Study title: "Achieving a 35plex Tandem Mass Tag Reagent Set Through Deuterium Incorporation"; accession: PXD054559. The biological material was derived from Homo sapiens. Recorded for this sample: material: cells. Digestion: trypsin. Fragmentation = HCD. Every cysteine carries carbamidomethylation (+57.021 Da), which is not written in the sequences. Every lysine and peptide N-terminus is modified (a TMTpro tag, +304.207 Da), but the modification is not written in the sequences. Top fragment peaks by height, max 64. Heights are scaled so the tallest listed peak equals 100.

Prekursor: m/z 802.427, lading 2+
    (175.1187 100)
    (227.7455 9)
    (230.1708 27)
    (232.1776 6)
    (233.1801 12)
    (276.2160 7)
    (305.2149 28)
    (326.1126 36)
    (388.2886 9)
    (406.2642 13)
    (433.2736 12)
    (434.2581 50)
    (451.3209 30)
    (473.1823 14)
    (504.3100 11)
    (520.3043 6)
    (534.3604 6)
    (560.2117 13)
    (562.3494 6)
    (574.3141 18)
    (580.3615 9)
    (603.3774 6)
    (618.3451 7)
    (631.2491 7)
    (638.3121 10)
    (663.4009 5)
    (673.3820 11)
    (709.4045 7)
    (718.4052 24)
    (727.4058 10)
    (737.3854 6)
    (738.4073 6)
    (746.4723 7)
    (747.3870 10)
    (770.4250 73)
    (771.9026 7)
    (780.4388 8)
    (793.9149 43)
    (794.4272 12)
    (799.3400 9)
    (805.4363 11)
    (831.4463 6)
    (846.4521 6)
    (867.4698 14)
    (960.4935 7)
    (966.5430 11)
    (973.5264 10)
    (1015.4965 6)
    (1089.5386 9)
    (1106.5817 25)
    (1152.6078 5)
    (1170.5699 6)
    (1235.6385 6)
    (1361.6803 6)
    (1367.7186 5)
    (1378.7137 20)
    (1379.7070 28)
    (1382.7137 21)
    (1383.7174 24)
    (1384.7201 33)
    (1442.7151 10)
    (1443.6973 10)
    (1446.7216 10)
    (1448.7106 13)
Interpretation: M[Oxidation]ADVSAEEK (prob. 99%)
Modifications: oxidation on M1 | Share of listed intensity explained: 30% | Bonds covered: 7 of 8 | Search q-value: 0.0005 | Protein match: Ubiquitin-associated domain-containing protein 1 (UBAC1, Q9BSL1) | Observed mass: 1602.839 Da | Order not shown by the fragments: A2-D3
Annotation:
451.3209 y1
580.3615 y2
709.4045 y3
780.4388 y4
867.4698 y5
966.5430 y6
1152.6078 y8
638.3121 b3
737.3854 b4
562.3494 y2-H2O
574.3141 b3-CH4SO
673.3820 b4-CH4SO
960.4935 b7-CH4SO
1089.5386 b8-CH4SO
770.4250 precursor-CH4SO++
793.9149 precursor-NH3++
305.2149 whole tag